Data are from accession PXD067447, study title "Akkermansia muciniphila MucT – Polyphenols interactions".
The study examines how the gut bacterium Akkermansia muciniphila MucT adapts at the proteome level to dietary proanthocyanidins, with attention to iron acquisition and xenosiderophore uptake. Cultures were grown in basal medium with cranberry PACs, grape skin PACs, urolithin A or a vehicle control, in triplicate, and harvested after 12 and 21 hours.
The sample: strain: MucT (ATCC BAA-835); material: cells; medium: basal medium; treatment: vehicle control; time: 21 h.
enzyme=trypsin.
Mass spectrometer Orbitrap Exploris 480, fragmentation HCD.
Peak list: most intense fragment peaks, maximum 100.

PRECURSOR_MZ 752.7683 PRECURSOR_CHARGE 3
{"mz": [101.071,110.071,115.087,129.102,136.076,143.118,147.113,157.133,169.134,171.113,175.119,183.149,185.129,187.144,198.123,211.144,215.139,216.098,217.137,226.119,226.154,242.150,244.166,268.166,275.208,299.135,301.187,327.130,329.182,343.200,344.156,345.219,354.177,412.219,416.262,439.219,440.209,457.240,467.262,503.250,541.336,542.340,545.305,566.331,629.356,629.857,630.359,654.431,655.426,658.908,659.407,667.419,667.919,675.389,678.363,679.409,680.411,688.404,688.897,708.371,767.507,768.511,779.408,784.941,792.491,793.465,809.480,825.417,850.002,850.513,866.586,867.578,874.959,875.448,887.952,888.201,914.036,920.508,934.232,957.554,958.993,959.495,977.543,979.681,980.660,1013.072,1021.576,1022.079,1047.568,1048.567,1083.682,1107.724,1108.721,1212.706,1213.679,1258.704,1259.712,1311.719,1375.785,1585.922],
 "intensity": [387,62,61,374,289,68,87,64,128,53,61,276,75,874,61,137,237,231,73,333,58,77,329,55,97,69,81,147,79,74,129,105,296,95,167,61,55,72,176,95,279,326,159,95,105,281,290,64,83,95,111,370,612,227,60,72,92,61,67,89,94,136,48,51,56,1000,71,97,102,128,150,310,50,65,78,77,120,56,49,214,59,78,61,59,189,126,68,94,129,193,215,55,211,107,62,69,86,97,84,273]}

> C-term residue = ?
Lysine [K].

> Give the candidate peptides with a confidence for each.
TLQSGAIPIYEPKLEELVKK (99%)

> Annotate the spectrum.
{"y1+": 147.113, "y2+": 275.208, "y9+": 1083.682, "y9++": 542.340, "y10+": 1212.706, "y11+": 1375.785, "y11++": 688.404, "y13+": 1585.922, "y13++": 793.465, "y14++": 850.002, "y16++": 914.036, "y17++": 957.554, "y18++": 1021.576, "b2+": 215.139, "b3+": 343.200, "y1-H2O+": 129.102, "y13-NH3++": 784.941, "y18-NH3++": 1013.072, "b4-H2O+": 412.219, "a2+": 187.144, "int(SGA)": 216.098, "int(GAI)": 242.150, "int(LQS)": 329.182, "int(QSGA)": 344.156, "int(PIYE)": 503.250, "imm Q": 101.071, "imm Y": 136.076, "y18++ isotope": 1022.079}

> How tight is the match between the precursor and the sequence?
Calculated m/z 752.7665 implies an error of +2.4 ppm.

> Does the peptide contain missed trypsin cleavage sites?
2, on the C-terminal side of K13 and K19.

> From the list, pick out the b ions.
b2 and b3.